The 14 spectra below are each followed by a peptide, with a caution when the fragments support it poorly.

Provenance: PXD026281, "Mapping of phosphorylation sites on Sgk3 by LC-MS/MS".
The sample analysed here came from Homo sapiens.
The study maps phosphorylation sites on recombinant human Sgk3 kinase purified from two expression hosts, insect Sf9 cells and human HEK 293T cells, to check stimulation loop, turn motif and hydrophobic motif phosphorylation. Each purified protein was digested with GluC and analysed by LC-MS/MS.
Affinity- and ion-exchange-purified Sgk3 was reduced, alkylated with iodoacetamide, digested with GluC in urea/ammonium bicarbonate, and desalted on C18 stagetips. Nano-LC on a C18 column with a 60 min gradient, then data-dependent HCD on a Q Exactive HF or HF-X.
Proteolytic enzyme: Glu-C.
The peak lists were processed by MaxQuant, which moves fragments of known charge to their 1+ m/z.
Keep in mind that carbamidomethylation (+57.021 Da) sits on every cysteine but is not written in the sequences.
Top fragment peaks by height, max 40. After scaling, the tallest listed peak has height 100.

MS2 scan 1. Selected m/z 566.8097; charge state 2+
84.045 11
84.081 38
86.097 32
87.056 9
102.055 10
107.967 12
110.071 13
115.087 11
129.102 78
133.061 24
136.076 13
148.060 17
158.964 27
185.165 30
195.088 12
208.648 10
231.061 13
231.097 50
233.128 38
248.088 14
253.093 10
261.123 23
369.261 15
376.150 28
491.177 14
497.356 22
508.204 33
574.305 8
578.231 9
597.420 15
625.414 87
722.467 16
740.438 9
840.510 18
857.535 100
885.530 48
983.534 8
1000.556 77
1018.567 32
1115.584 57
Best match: VIRKQPYDN
Reliability: 99%
Close rivals: none close
Bond coverage: 6 of 8; From protein: Serine/threonine-protein kinase Sgk3 (SGK3, Q96BR1); Location: 332-340; Observed mass: 1131.605 Da; Peptide ends: one end was not made by the enzyme
Fragment ions:
| m/z | ion |
|---|---|
| 133.061 | y1 |
| 248.088 | y2 |
| 508.204 | y4 |
| 369.261 | b3 |
| 497.356 | b4 |
| 625.414 | b5 |
| 722.467 | b6 |
| 885.530 | b7 |
| 1000.556 | b8 |
| 231.061 | y2-17 |
| 491.177 | y4-17 |
| 983.534 | b8-17 |
| 185.165 | a2 |
| 597.420 | a5 |
| 857.535 | a7 |
| 233.128 | internal-PY-28 |
| 261.123 | internal-PY |
| 376.150 | internal-PYD |
| 84.045 | imm Q-17 |
| 84.081 | imm K-17 |
| 86.097 | imm L/I |
| 87.056 | imm N |
| 136.076 | imm Y |

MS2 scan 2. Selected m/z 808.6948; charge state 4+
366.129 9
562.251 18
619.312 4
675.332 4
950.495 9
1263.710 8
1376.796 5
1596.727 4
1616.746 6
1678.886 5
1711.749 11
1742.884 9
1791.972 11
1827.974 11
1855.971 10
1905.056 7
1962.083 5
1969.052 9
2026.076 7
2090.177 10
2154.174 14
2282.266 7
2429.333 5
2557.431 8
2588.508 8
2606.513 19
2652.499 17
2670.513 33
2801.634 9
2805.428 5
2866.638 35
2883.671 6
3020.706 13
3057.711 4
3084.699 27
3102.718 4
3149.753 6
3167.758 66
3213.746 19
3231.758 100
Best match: GTVLDDSRARGKPM(ox)ELIIGKKFKLPVW(diox)E
Reliability: 35%
Close rivals: none close
Observed mass: 3230.750 Da
Fragment ions:
| m/z | ion |
|---|---|
| 366.129 | y2 |
| 562.251 | y4 |
| 675.332 | y5 |
| 950.495 | y7 |
| 1263.710 | y10 |
| 1376.796 | y11 |
| 1742.884 | b16 |
| 1855.971 | b17 |
| 1969.052 | b18 |
| 2026.076 | b19 |
| 2154.174 | b20 |
| 2282.266 | b21 |
| 2429.333 | b22 |
| 2557.431 | b23 |
| 2670.513 | b24 |
| 2866.638 | b26 |
| 3084.699 | b27 |
| 1678.886 | b16-64 |
| 1791.972 | b17-64 |
| 1905.056 | b18-64 |
| 1962.083 | b19-64 |
| 2090.177 | b20-64 |
| 2606.513 | b24-64 |
| 2652.499 | b24-18 |
| 3020.706 | b27-64 |
| 1827.974 | a17 |
| 3231.758 | precursor |

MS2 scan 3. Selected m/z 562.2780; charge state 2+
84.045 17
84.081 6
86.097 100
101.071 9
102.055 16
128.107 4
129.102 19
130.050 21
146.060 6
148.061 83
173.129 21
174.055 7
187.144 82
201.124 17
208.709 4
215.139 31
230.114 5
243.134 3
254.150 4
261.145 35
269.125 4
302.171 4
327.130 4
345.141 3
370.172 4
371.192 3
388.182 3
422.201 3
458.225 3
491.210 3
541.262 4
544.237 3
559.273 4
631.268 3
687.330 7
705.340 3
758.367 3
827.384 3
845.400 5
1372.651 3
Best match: TLSSSTQASIE
Reliability: 50%
Close rivals: TLSSSTQASLE 50%
These differ only by I and L, which have the same mass.
Observed mass: 1122.541 Da
Fragment ions, taking the likeliest candidate:
| m/z | ion |
|---|---|
| 148.061 | y1 |
| 261.145 | y2 |
| 215.139 | b2 |
| 302.171 | b3 |
| 705.340 | b7 |
| 130.050 | y1-18 |
| 243.134 | y2-18 |
| 371.192 | b4-18 |
| 458.225 | b5-18 |
| 559.273 | b6-18 |
| 687.330 | b7-18 |
| 758.367 | b8-18 |
| 845.400 | b9-18 |
| 187.144 | a2 |
| 173.129 | internal-LS-28 |
| 201.124 | internal-LS |
| 230.114 | internal-TQ |
| 388.182 | internal-STQA |
| 84.045 | imm E-18 |
| 86.097 | imm L/I |
| 101.071 | imm Q |
| 102.055 | imm E |

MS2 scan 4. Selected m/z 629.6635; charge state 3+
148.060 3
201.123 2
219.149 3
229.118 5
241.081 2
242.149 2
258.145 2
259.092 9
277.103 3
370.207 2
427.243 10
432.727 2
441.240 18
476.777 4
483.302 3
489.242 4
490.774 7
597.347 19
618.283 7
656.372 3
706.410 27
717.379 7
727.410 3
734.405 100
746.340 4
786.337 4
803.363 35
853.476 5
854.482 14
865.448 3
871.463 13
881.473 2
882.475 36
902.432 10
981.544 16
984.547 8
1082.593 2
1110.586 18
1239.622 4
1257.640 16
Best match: SGLAKQAASGLVGQENARE at M+1
Reliability: 99%
Close rivals: none close
Bond coverage: 10 of 18; From protein: RuvB-like 1 (RUVBL1, Q9Y265); Location: 29-47; Observed mass: 1885.969 Da (M+1 peak)
Fragment ions:
| m/z | ion |
|---|---|
| 148.060 | y1 |
| 489.242 | y4 |
| 618.283 | y5 |
| 746.340 | y6 |
| 803.363 | y7 |
| 902.432 | y8 |
| 258.145 | b3 |
| 656.372 | b7 |
| 727.410 | b8 |
| 871.463 | b10 |
| 984.547 | b11 |
| 786.337 | y7-17 |
| 242.149 | internal-GLA |

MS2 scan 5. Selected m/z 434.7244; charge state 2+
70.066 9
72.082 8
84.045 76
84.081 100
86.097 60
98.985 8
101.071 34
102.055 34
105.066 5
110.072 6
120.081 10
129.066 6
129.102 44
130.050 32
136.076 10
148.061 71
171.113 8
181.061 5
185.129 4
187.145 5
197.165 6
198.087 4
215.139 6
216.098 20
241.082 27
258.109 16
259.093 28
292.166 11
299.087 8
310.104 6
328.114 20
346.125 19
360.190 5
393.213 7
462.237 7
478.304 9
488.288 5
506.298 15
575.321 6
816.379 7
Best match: YKTISQE
Reliability: 50%
Close rivals: KYTISQE 20%; KYTSLQE 5%
The evidence is split between these peptides.
Observed mass: 867.434 Da
Fragment ions, taking the likeliest candidate:
| m/z | ion |
|---|---|
| 148.061 | y1 |
| 292.166 | b2 |
| 393.213 | b3 |
| 506.298 | b4 |
| 130.050 | y1-18 |
| 258.109 | y2-18 |
| 259.093 | y2-17 |
| 346.125 | y3-17 |
| 488.288 | b4-18 |
| 575.321 | b5-18 |
| 478.304 | a4 |
| 84.045 | imm E-18 |
| 84.081 | imm K-17 |
| 86.097 | imm L/I |
| 101.071 | imm Q |
| 102.055 | imm E |
| 136.076 | imm Y |

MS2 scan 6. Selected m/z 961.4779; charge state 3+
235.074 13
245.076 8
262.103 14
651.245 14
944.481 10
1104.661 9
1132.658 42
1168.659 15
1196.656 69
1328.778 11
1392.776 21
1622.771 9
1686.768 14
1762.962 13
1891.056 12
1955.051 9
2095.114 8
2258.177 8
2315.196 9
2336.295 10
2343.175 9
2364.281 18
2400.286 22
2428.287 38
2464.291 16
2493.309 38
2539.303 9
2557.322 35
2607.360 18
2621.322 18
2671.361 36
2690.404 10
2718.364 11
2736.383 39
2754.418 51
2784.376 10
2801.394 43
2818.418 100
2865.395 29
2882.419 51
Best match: SM(ox)LKNLSRIHPVSTM(diox)VKGMYGIENE
Reliability: 25%
Close rivals: SM(ox)LKNLSRIHPVSTMVKGM(diox)YGIENE 15%
Same sequence; the site is what is uncertain.
Observed mass: 2881.412 Da
Fragment ions, taking the likeliest candidate:
| m/z | ion |
|---|---|
| 262.103 | y2 |
| 1686.768 | y15 |
| 235.074 | b2 |
| 1196.656 | b10 |
| 1392.776 | b12 |
| 2621.322 | b23 |
| 245.076 | y2-17 |
| 1132.658 | b10-64 |
| 1328.778 | b12-64 |
| 2095.114 | b19-64 |
| 2258.177 | b20-64 |
| 2315.196 | b21-64 |
| 2428.287 | b22-64 |
| 2557.322 | b23-64 |
| 2671.361 | b24-64 |
| 1168.659 | a10 |
| 2882.419 | precursor |

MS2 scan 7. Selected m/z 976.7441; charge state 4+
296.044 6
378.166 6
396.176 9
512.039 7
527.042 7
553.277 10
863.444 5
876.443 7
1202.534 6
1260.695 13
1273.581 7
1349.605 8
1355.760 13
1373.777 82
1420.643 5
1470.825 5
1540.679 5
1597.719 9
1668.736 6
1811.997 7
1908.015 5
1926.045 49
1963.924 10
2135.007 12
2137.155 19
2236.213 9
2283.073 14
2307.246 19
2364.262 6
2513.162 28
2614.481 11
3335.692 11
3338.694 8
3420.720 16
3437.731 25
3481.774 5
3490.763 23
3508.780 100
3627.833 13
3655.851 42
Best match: SLSW(kyn)ADLVQKKIPPPFNPNVAGPDDIRNFDTAFTE
Reliability: 35%
Close rivals: none close
Observed mass: 3902.947 Da
Fragment ions:
| m/z | ion |
|---|---|
| 396.176 | y3 |
| 1540.679 | y13 |
| 1597.719 | y14 |
| 1668.736 | y15 |
| 876.443 | b8 |
| 1260.695 | b11 |
| 1373.777 | b12 |
| 1470.825 | b13 |
| 1811.997 | b16 |
| 1926.045 | b17 |
| 2137.155 | b19 |
| 2236.213 | b20 |
| 2307.246 | b21 |
| 2364.262 | b22 |
| 3437.731 | b31 |
| 3508.780 | b32 |
| 3655.851 | b33 |
| 378.166 | y3-18 |
| 2513.162 | y23-18 |
| 3338.694 | y30-17 |
| 1355.760 | b12-18 |
| 1908.015 | b17-18 |
| 3420.720 | b31-17 |
| 3490.763 | b32-18 |
| 3627.833 | a33 |
| 553.277 | internal-PPPFN |

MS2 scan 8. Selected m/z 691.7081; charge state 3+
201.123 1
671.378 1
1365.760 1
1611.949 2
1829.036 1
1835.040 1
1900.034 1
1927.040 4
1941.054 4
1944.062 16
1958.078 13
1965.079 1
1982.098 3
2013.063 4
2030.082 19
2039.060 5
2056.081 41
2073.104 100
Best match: DISQNKRAVRRLRTACE
Reliability: 60%
Close rivals: none close
Observed mass: 2072.102 Da
Fragment ions:
| m/z | ion |
|---|---|
| 1958.078 | y16 |
| 1941.054 | y16-17 |
| 201.123 | a2 |
| 2073.104 | precursor |

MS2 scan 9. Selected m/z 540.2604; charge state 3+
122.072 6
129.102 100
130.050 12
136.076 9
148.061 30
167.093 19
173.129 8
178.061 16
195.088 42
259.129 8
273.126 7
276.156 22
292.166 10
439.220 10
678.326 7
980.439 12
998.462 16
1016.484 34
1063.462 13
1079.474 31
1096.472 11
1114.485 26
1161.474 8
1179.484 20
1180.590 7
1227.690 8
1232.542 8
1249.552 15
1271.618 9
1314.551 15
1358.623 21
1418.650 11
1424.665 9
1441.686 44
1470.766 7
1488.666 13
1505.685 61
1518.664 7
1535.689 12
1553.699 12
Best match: ISM(ox)CQKKAKEHNE
Reliability: 50%
Close rivals: none close
Observed mass: 1617.759 Da
Fragment ions:
| m/z | ion |
|---|---|
| 148.061 | y1 |
| 1271.618 | y10 |
| 1418.650 | y11 |
| 1505.685 | y12 |
| 130.050 | y1-18 |
| 1441.686 | y12-64 |
| 1488.666 | y12-17 |
| 173.129 | a2 |

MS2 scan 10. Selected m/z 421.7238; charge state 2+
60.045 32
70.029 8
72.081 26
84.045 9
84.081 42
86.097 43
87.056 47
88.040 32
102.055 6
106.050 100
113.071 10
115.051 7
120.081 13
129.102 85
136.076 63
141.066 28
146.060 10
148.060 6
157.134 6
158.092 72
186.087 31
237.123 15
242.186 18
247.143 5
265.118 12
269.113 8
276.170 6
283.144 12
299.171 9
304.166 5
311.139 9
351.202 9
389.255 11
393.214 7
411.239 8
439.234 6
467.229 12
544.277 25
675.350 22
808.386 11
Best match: NAIKFYS
Reliability: 90%
Close rivals: none close
Bond coverage: 4 of 6; From protein: Serine/threonine-protein phosphatase 5 (PPP5C, P53041); Location: 46-52; Observed mass: 841.433 Da; Peptide ends: one end was not made by the enzyme
Fragment ions:
| m/z | ion |
|---|---|
| 106.050 | y1 |
| 269.113 | y2 |
| 544.277 | y4 |
| 186.087 | b2 |
| 299.171 | b3 |
| 88.040 | y1-18 |
| 87.056 | a1 |
| 158.092 | a2 |
| 242.186 | internal-IK |
| 276.170 | internal-KF |
| 283.144 | internal-FY-28 |
| 311.139 | internal-FY |
| 389.255 | internal-IKF |
| 439.234 | internal-KFY |
| 60.045 | imm S |
| 84.081 | imm K-17 |
| 86.097 | imm L/I |
| 120.081 | imm F |
| 136.076 | imm Y |

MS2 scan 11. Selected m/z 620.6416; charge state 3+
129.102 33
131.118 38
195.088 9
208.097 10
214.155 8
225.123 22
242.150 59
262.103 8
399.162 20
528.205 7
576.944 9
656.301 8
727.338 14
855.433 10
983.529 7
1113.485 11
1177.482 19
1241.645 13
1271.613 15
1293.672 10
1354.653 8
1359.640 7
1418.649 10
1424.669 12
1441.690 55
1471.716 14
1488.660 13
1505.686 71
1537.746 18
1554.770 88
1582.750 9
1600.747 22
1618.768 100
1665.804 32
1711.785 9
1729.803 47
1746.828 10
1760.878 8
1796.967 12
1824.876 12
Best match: LQISM(ox)CQKKAKEHNE
Reliability: 99%
Close rivals: none close
Bond coverage: 12 of 14; From protein: Peptidyl-prolyl cis-trans isomerase FKBP5 (FKBP5, Q13451); Location: 389-403; Observed mass: 1858.903 Da; Peptide ends: one end was not made by the enzyme
Fragment ions:
| m/z | ion |
|---|---|
| 262.103 | y2 |
| 399.162 | y3 |
| 528.205 | y4 |
| 656.301 | y5 |
| 727.338 | y6 |
| 855.433 | y7 |
| 983.529 | y8 |
| 1271.613 | y10 |
| 1418.649 | y11 |
| 1505.686 | y12 |
| 1618.768 | y13 |
| 1746.828 | y14 |
| 242.150 | b2 |
| 1354.653 | y11-64 |
| 1441.690 | y12-64 |
| 1488.660 | y12-17 |
| 1554.770 | y13-64 |
| 1600.747 | y13-18 |
| 1729.803 | y14-17 |
| 225.123 | b2-17 |
| 214.155 | a2 |

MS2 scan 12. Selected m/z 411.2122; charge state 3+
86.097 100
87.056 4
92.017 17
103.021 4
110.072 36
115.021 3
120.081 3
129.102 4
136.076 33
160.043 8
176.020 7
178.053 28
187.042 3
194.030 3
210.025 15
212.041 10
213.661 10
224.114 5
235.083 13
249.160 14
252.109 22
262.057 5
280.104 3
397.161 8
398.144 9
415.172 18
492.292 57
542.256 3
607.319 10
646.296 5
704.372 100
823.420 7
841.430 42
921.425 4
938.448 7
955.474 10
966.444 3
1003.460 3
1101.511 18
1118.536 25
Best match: LYNHPDVRAF
Reliability: 99%
Close rivals: none close
Bond coverage: 6 of 9; From protein: Serine/threonine-protein kinase Sgk3 (SGK3, Q96BR1); Location: 107-116; Observed mass: 1230.615 Da; Peptide ends: one end was not made by the enzyme
Fragment ions:
| m/z | ion |
|---|---|
| 492.292 | y4 |
| 607.319 | y5 |
| 704.372 | y6 |
| 841.430 | y7 |
| 955.474 | y8 |
| 1118.536 | y9 |
| 823.420 | y7-18 |
| 938.448 | y8-17 |
| 1101.511 | y9-17 |
| 249.160 | a2 |
| 224.114 | internal-NH-28 |
| 252.109 | internal-NH |
| 415.172 | internal-YNH |
| 86.097 | imm L/I |
| 87.056 | imm N |
| 110.072 | imm H |
| 120.081 | imm F |
| 136.076 | imm Y |

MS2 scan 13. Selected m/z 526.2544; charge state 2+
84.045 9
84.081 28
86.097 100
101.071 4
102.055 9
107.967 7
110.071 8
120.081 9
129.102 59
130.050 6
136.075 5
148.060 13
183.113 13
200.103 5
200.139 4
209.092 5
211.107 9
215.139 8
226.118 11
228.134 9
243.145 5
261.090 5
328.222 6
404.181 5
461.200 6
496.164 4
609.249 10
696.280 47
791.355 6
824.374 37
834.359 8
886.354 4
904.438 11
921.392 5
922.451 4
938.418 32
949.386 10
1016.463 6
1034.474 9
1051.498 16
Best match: LNKSINPDE, carrying a sodium ion in place of a proton (+21.982 Da) at an undetermined site
Reliability: 90%
Close rivals: none close
Observed mass: 1050.494 Da
Fragment ions:
| m/z | ion |
|---|---|
| 148.060 | y1 |
| 496.164 | y4 |
| 609.249 | y5 |
| 696.280 | y6 |
| 824.374 | y7 |
| 938.418 | y8 |
| 228.134 | b2 |
| 130.050 | y1-18 |
| 404.181 | y7-17^2 |
| 921.392 | y8-17 |
| 461.200 | y8-17^2 |
| 211.107 | b2-17 |
| 200.139 | a2 |
| 1051.498 | precursor |
| 243.145 | internal-NK |
| 84.045 | imm E-18 |
| 84.081 | imm K-17 |
| 86.097 | imm L/I |
| 102.055 | imm E |

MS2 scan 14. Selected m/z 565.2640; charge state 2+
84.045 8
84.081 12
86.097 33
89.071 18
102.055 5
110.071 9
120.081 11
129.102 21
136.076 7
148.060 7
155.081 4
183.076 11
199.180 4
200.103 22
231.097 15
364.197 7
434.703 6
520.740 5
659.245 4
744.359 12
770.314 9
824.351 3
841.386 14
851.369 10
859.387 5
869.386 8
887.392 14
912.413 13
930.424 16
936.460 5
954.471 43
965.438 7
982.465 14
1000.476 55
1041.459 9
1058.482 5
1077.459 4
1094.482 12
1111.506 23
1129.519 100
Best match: AQADFAKVLE with a calcium ion in place of two protons (+37.947 Da) (unlocalised)
Reliability: 90%
Close rivals: none close
From protein: AH receptor-interacting protein (AIP, O00170); Location: 284-293; Observed mass: 1128.513 Da
Fragment ions:
| m/z | ion |
|---|---|
| 148.060 | y1 |
| 859.387 | y7 |
| 930.424 | y8 |
| 1058.482 | y9 |
| 200.103 | b2 |
| 770.314 | b7 |
| 869.386 | b8 |
| 982.465 | b9 |
| 912.413 | y8-18 |
| 1041.459 | y9-17 |
| 520.740 | y9-18^2 |
| 183.076 | b2-17 |
| 851.369 | b8-18 |
| 965.438 | b9-17 |
| 841.386 | a8 |
| 954.471 | a9 |
| 1129.519 | precursor |
| 84.045 | imm E-18 |
| 84.081 | imm K-17 |
| 86.097 | imm L/I |
| 102.055 | imm E |
| 120.081 | imm F |